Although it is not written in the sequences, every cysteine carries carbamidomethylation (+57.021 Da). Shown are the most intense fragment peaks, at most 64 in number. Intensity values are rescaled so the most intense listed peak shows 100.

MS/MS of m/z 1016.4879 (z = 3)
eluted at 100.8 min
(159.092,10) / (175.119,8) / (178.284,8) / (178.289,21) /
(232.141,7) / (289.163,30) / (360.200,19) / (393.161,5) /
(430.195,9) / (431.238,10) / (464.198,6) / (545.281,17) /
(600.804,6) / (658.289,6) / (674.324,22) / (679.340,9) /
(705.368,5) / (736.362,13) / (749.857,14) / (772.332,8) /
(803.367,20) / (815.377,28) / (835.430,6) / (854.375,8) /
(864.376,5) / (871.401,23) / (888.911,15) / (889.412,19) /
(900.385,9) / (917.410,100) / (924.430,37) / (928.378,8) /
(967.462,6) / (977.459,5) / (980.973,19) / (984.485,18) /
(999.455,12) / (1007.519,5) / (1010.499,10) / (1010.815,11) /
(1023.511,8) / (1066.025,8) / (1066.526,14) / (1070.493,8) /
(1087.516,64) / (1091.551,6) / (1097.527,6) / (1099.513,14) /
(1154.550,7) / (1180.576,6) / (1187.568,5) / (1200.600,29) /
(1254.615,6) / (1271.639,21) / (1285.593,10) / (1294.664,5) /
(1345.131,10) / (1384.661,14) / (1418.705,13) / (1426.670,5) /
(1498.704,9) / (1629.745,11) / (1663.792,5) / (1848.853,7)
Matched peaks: Imm-W at 159.092; y1 at 175.119; y2 at 232.141; y3 at 289.163; y4 at 360.200; internal NMF at 393.161; b4 at 430.195; y5 at 431.238; internal NMFA at 464.198; y6 at 545.281; y12++ at 600.804; b6 at 658.289; y7 at 674.324; b7 at 772.332; y8 at 803.367; b8-NH3 at 854.375; b8 at 871.401; y9-NH3 at 900.385; y9 at 917.410; b9-NH3 at 967.462; b9 at 984.485; y10-NH3 at 999.455; prec-NH3+++ at 1010.815; y11-NH3 at 1070.493; y11 at 1087.516; b10 at 1099.513; y12 at 1200.600; y13-NH3 at 1254.615; y13 at 1271.639; b11 at 1285.593; b12 at 1384.661; y14 at 1418.705; b13 at 1498.704; b14 at 1629.745; y16 at 1663.792
Ranked matches:
#1 LSNDPMNVIDWVNMFALAVNEENAAGGR, probability 0.99
Modifications: none
Elemental formula: C131H203N37O43S2
Calculated monoisotopic mass: 3046.4277 Da
Precursor mass error: +4.7 ppm
Bonds covered: 22 of 27
Organism: Escherichia coli
Order taken from the database: L1-D4, P5-M6, A18-V19
Probable co-eluting peptide: DKGYLMSGDLVIVTQGDVMSTVGSTNTTR (3+, m/z 1015.84): y6 at 679.340; y7 at 736.362; y8 at 835.430; y10 at 1023.511; y11 at 1154.550

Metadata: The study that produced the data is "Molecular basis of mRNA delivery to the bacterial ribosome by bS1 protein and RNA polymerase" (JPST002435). Derived from Escherichia coli. Conditions of this sample: fraction: peptide SEC fraction 7. Proteins were digested with trypsin. The peptide ions were fragmented by HCD; the mass spectrometer was Orbitrap Fusion Lumos.